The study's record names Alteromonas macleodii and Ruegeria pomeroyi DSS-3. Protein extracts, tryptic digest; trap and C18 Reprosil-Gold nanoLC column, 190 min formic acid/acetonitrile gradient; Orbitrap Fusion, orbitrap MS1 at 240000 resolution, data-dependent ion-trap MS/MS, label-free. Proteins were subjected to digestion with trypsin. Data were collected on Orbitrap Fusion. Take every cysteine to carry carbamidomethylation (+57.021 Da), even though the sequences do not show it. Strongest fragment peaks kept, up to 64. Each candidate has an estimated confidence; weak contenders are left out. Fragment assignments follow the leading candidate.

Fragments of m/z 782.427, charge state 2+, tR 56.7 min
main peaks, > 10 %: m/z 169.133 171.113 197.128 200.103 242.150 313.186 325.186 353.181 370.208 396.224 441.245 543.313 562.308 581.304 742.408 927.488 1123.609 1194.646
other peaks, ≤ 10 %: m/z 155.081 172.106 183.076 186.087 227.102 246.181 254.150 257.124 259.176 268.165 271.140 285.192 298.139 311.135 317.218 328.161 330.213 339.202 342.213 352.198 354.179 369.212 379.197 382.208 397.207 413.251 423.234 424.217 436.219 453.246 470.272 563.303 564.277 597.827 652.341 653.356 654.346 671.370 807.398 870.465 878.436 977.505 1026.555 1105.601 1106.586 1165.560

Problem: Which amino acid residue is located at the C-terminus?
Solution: K, lysine.

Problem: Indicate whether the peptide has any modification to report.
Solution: None to report.

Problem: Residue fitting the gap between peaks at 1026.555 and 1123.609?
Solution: Difference 97.054, in line with proline (P) (residue mass 97.053).

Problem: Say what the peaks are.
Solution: 169.133 is internal-PV-28, 171.113 is b(2), 172.106 is internal-AQ-28, 186.087 is internal-GQ, 197.128 is internal-PV, 200.103 is internal-AQ, 227.102 is internal-PE, 242.150 is b(3), 246.181 is y(2), 254.150 is internal-PVG, 257.124 is internal-GQA, 268.165 is internal-APV, 271.140 is internal-AQA, 298.139 is internal-PEA, 313.186 is internal-LAQ, 317.218 is y(3), 325.186 is internal-APVG, 328.161 is internal-QAQ, 342.213 is a(4), 352.198 is b(4)-18, 353.181 is b(4)-17, 370.208 is b(4), 382.208 is internal-PVGQ, 396.224 is internal-QAPV, 397.207 is internal-PEAV, 413.251 is a(5), 423.234 is b(5)-18, 424.217 is b(5)-17, 441.245 is b(5), 453.246 is internal-PVGQA, 543.313 is y(5), 562.308 is y(11)^2, 581.304 is internal-PVGQAQ, 597.827 is y(12)^2, 653.356 is y(6)-18, 654.346 is y(6)-17, 671.370 is y(6), 742.408 is y(7), 870.465 is y(8), 927.488 is y(9), 1026.555 is y(10), 1105.601 is y(11)-18, 1106.586 is y(11)-17, 1123.609 is y(11), 1194.646 is y(12)

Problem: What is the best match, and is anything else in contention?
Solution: GLAQAPVGQAQPEAVK
Estimated confidence: 0.99

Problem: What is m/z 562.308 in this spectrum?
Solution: Ion: y(11)^2. m/z: 562.308. Corresponds to the last 11 residues (PVGQAQPEAVK), charge 2+.

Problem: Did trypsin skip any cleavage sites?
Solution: No missed cleavages.

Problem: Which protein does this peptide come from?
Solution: YHS domain protein (SPO0954, Q5LUU8, Ruegeria pomeroyi), residues 44 to 59.